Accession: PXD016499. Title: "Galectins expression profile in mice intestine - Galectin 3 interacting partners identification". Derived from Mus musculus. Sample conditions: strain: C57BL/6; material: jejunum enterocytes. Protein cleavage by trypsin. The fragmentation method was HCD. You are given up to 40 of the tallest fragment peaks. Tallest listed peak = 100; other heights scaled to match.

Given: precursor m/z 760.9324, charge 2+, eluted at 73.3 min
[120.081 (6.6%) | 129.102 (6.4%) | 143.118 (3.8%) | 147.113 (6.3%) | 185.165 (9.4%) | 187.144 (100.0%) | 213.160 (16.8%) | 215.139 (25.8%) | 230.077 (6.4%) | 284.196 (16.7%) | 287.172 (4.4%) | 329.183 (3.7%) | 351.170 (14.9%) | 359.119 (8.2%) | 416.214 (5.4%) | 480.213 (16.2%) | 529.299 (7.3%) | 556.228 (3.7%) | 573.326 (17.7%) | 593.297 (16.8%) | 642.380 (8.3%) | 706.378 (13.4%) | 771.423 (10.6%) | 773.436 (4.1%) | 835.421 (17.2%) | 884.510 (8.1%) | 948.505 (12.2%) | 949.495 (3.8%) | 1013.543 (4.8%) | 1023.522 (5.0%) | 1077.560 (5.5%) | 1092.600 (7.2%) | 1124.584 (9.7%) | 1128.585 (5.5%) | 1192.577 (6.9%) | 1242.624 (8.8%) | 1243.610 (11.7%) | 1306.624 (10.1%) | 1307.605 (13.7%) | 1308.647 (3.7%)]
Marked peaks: 147.11 y(1) | 573.33 y(5) | 773.44 y(7) | 1124.58 y(10) | 213.16 b(2) | 284.20 b(3) | 129.10 y(1)-H2O | 185.17 a(2)
ID: VLAITSYSIPESIK, probability 0.99
Chemical formula: C70H117N15O22
Theoretical neutral mass: 1519.8498 Da
Error: +0.3 ppm
Share of listed intensity explained: 19%
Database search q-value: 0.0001
Precursor neutral mass: 1519.850 Da
Order not fixed by the main ion series: V1-L2, T5-Y7, S8-I9, P10-I13
Probable second peptide in the scan: TLNDELEIIEGM[Oxidation]K (2+), giving 215.14 b(2) | 329.18 b(3) | 351.17 y(3) | 480.21 y(4) | 593.30 y(5) | 706.38 y(6) | 835.42 y(7) | 948.51 y(8) | 1192.58 y(10) | 1306.62 y(11)